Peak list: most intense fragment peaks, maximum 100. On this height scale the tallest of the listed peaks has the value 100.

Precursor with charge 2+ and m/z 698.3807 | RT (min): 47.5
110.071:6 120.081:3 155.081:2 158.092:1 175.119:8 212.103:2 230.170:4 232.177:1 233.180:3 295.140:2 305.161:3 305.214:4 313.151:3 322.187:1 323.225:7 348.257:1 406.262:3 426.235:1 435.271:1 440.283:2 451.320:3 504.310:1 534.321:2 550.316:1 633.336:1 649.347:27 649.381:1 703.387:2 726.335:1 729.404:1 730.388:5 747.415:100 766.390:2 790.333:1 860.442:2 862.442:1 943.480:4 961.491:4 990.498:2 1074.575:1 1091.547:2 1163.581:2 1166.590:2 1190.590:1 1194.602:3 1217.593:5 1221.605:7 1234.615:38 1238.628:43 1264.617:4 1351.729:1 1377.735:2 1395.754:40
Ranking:
  [TMTpro]-TQDPNTIFR (99%)
Mods: a TMTpro tag on the N-terminus
Chemical formula: C55[13C]7H99N15[15N]2O19
Theoretical neutral mass: 1394.7479 Da
Mass error: -0.7 ppm
Cleavages seen: 7 of 8
Order taken from the database: P4-N5
Peak identities: 747.415 y6+; 1395.754 prec+; 649.347 b3+; 175.119 y1+; 730.388 y6-NH3+; 961.491 b6+; 305.214 intact tag; 943.480 b6-H2O+; 406.262 b1+; 120.081 imm F; 313.151 internal PNT; 305.161 y2-NH3+; 534.321 b2+; 860.442 b5+; 990.498 y8+; 212.103 internal PN; 295.140 internal PNT-H2O; 633.336 y5-NH3+; 729.404 y6-H2O+; 158.092 y1-NH3+; 426.235 internal PNTI; 322.187 y2+; 1074.575 b7+; 862.442 y7+; 435.271 y3+

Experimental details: Derived from Rattus norvegicus. The sample: material: hippocampus; time: aged (70 weeks old at start); tmt mix: ethanol gavage and water gavage rats; fraction: 22. Cleaved with trypsin. MS used: Q Exactive HF.